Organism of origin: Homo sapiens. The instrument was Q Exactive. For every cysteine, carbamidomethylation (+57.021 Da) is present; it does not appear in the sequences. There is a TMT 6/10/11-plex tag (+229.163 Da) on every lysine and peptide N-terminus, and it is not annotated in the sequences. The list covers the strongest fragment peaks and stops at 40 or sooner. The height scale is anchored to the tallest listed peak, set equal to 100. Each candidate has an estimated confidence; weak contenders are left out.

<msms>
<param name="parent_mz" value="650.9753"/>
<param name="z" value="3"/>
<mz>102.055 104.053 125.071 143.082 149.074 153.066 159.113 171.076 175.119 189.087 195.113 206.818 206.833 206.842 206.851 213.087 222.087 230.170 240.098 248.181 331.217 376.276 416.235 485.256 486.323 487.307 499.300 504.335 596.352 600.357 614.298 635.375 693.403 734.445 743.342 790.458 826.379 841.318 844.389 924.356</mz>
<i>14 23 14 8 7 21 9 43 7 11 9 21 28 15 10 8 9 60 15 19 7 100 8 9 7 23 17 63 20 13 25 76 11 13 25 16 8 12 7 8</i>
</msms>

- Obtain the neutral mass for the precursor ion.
  In daltons, 1949.904, from (m/z − 1.00728) × 3.

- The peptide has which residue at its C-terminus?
  K = lysine.

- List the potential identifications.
  DAS[Phospho]EETSTSVMQK, almost certain, 99%

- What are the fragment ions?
  Imm-E 102.055, Imm-M 104.053, TS-H2O internal 171.076, TS internal 189.087, intact tag 230.170, y1 376.276, b2 416.235, b3-H3PO4 485.256, y2-H2O 486.323, y2-NH3 487.307, y2 504.335, b4-H3PO4 614.298, y3 635.375, y4 734.445, b5-H3PO4 743.342, b5 841.318, b6-H3PO4 844.389, b6-H2O 924.356

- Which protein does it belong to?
  Nonsense-mediated mRNA decay factor SMG9 (SMG9, Q9H0W8), residues 51 to 63.

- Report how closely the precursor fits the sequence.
  Calculated m/z 650.9759 implies an error of -0.9 ppm.

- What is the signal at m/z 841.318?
  For m/z 841.318, the assignment is b5: the first 5 residues (DASEE), charge 1+.

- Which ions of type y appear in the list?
  y1, y2, y3 and y4.